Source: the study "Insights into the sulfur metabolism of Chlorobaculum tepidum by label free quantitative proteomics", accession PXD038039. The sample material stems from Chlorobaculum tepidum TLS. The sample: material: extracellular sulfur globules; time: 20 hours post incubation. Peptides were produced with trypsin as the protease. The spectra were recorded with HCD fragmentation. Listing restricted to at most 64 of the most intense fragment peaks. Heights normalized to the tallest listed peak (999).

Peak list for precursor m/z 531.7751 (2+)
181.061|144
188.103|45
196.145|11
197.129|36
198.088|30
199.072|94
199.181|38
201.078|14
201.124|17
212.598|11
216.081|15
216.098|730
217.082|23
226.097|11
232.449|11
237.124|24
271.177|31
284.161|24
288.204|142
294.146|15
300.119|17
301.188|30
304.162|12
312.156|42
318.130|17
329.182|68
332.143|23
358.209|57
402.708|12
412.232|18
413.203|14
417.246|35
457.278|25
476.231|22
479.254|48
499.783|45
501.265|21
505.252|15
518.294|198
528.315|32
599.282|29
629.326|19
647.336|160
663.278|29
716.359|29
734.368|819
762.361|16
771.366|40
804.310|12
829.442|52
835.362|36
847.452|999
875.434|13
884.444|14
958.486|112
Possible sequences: {"SQLSETELR": "high"}
Molecular formula: C43H75N13O18 | Precursor mass error: +0.3 ppm | Explained intensity: 82% | Bond coverage: 6 of 8 | From protein: Rubrerythrin family protein (CT0830, Q8KE60) | Location: 2-10 | Observed mass: 1061.536 Da | Residues whose order the peaks leave open: S1-Q2, L8-R9
Explained peaks:
181.061|144 ?
188.103|45 a2
196.145|11 ?
197.129|36 ?
198.088|30 b2-H2O
199.072|94 b2-NH3
199.181|38 ?
201.078|14 ?
201.124|17 int. LS
212.598|11 ?
216.081|15 ?
216.098|730 b2
217.082|23 int. SE
226.097|11 ?
232.449|11 ?
237.124|24 ?
271.177|31 y2-NH3
284.161|24 ?
288.204|142 y2
294.146|15 ?
300.119|17 int. SET-H2O
301.188|30 a3
304.162|12 ?
312.156|42 b3-NH3
318.130|17 int. SET
329.182|68 b3
332.143|23 ?
358.209|57 ?
402.708|12 ?
412.232|18 ?
413.203|14 ?
417.246|35 y3
457.278|25 ?
476.231|22 ?
479.254|48 y8-H2O 2+
499.783|45 ?
501.265|21 y4-NH3
505.252|15 ?
518.294|198 y4
528.315|32 ?
599.282|29 ?
629.326|19 y5-H2O
647.336|160 y5
663.278|29 ?
716.359|29 y6-H2O
734.368|819 y6
762.361|16 ?
771.366|40 ?
804.310|12 ?
829.442|52 y7-H2O
835.362|36 ?
847.452|999 y7
875.434|13 ?
884.444|14 ?
958.486|112 y8-NH3